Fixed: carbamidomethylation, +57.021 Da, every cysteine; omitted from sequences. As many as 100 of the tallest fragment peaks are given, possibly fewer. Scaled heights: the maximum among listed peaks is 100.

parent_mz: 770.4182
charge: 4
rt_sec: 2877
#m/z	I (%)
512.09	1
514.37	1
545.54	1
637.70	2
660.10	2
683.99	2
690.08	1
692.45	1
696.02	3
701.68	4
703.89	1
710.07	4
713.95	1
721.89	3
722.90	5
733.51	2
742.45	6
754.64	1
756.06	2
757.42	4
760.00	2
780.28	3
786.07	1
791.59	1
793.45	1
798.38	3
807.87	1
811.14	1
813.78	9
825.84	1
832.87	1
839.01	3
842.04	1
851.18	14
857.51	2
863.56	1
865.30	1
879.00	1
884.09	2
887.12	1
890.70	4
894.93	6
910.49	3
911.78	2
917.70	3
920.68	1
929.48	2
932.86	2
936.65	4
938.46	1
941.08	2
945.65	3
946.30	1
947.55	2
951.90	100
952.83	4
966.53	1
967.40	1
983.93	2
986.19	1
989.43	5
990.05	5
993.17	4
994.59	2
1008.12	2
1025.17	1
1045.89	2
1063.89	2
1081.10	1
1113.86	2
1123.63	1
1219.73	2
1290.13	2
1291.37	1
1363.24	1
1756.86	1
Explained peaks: 742.45: y20^3+, 780.28: y21^3+, 851.18: y23^3+, 951.90: y26^3+, 989.43: y27^3+, 756.06: b14^2+, 936.65: b9-NH3
Proposed sequence: LLGNMIVIVLGHHLGKEFSPCAQAAFQK - 0.90
PTMs: only the fixed ones | Elemental formula: C140H224N38O36S2 | Calculated monoisotopic mass: 3077.6307 Da | Precursor error: +4.2 ppm | Explained intensity: 48% | Source protein: Globin a4 (Hbb, A6I7B6) | Position in protein: 106-133 | Species: Rattus norvegicus | Neutral mass: 3077.644 Da

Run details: The sample was obtained from Rattus norvegicus. Conditions of this sample: strain: Brown Norway; material: retina. The protease used was trypsin. Spectrometer: LTQ Orbitrap Velos. Expect fragment mass errors of up to 0.5 m/z.